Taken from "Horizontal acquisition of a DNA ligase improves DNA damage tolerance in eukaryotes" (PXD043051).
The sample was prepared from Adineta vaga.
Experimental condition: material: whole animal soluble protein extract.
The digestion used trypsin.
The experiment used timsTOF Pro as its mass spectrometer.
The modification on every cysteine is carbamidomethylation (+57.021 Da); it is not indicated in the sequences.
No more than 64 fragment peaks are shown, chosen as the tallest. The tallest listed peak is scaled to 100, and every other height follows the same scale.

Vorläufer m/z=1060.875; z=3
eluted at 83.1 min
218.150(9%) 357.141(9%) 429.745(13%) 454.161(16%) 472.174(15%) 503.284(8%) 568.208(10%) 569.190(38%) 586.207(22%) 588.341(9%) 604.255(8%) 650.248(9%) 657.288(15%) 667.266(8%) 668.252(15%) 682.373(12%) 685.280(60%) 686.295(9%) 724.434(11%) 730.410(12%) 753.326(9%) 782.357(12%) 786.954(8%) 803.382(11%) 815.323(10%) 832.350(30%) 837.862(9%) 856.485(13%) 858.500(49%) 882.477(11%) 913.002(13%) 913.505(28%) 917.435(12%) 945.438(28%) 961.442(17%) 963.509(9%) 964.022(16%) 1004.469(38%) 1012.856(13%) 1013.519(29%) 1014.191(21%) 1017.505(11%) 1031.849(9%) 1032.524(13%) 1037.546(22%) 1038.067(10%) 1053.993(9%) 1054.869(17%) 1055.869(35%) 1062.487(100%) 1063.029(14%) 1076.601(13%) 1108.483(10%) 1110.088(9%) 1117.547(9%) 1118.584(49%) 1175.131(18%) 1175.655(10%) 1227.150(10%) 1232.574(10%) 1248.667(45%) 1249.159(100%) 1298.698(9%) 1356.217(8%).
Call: SGPDDNVFIYFTDHGAVGLVAFPHGVLHAK
Match probability: 0.99
Modifications: none; Molecular formula: C148H214N38O41; Theoretical neutral mass: 3179.5829 Da; Bond coverage: 16 of 29; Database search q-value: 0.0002; Precursor neutral mass: 3179.603 Da; Termini: one end was not made by the enzyme; Stretches of unproven order: S1-G2, P3-D4, D13-H14, G15-L19, P23-H28, A29-K30
Annotated peaks:
- y2, 218.150
- y8, 858.500
- y8(2+), 429.745
- y9(2+), 503.284
- y10, 1076.601
- y11, 1175.655
- y11(2+), 588.341
- y16(2+), 786.954
- y18(2+), 913.002
- y19(2+), 963.509
- y21(2+), 1118.584
- y22(2+), 1175.131
- y23(2+), 1248.667
- y28(3+), 1012.856
- b4, 357.141
- b5, 472.174
- b6, 586.207
- b7, 685.280
- b8, 832.350
- b9, 945.438
- b10, 1108.483
- y21-NH3(2+), 1110.088
- b5-H2O, 454.161
- b6-H2O, 568.208
- b6-NH3, 569.190
- b7-H2O, 667.266
- b7-NH3, 668.252
- b8-NH3, 815.323
- a7, 657.288
- a9, 917.435
- precursor-H2O(3+), 1054.869
- y18(2+) iso1, 913.505
- y23(2+) iso1, 1249.159